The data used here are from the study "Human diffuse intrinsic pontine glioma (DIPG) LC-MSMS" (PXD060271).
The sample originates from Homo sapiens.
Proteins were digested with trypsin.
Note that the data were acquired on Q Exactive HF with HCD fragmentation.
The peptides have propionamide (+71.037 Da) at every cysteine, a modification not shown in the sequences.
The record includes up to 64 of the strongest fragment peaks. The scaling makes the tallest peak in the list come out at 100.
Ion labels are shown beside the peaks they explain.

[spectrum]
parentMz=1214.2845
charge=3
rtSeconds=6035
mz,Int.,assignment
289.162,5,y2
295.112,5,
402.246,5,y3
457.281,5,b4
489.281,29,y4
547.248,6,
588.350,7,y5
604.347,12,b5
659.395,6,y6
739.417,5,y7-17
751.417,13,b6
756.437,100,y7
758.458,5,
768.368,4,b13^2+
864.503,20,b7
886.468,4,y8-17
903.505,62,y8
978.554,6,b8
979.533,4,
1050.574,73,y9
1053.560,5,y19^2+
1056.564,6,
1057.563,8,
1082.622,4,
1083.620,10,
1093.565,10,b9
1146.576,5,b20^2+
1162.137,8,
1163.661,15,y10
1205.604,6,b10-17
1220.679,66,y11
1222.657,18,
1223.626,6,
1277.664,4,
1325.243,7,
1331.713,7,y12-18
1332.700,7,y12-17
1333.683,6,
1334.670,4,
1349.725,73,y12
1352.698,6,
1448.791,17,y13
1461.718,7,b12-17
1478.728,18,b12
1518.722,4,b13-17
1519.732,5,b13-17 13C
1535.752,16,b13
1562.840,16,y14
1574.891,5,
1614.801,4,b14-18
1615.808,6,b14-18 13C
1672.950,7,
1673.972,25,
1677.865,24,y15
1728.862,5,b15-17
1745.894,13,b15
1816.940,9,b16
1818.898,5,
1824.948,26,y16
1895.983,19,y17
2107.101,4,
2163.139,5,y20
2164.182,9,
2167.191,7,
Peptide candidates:
* KNLTFFINDEQQGPIAFDNVEGLFFPAVSLNR - almost certain, 99%
Modifications: none
Precursor error: -1.2 ppm
Explained intensity: 81%
Backbone bonds with an ion: 24 of 31
Protein: E3 ubiquitin-protein ligase TRIM9 (TRIM9, Q9C026)
Observed mass: 3639.832 Da